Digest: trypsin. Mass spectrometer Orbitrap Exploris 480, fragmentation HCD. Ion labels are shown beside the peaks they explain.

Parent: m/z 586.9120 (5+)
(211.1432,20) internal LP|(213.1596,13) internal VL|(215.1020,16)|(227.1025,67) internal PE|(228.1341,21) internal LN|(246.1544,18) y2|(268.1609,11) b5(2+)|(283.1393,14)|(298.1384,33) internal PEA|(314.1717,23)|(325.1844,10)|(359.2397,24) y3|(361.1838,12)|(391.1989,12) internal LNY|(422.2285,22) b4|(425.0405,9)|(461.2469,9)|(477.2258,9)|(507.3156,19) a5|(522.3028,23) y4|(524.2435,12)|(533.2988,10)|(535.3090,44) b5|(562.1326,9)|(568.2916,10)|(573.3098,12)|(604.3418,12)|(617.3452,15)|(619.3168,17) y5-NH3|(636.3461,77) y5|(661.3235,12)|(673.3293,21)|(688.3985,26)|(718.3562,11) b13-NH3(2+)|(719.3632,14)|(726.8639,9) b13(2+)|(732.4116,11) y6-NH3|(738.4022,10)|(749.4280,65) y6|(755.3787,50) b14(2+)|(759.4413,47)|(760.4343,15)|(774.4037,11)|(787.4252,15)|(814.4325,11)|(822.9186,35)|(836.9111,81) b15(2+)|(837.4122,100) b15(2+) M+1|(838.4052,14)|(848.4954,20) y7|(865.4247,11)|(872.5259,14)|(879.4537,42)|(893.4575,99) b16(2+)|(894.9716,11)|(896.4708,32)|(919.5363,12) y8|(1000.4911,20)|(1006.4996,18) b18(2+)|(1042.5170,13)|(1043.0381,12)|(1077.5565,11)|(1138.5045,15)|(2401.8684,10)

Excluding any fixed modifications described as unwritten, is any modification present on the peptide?
No modification to report.

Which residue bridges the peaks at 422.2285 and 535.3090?
Gap of 113.0805 observed, consistent with residue mass 113.0841 for leucine or isoleucine (L/I).

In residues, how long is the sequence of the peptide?
26 residues.

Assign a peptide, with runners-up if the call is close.
RHGALPVTGYRDEGYLPEAVLNYLAR
Match confidence: 0.99

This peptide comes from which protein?
Glutamate--tRNA ligase (gltX, Q1LLF7), residues 247 to 272.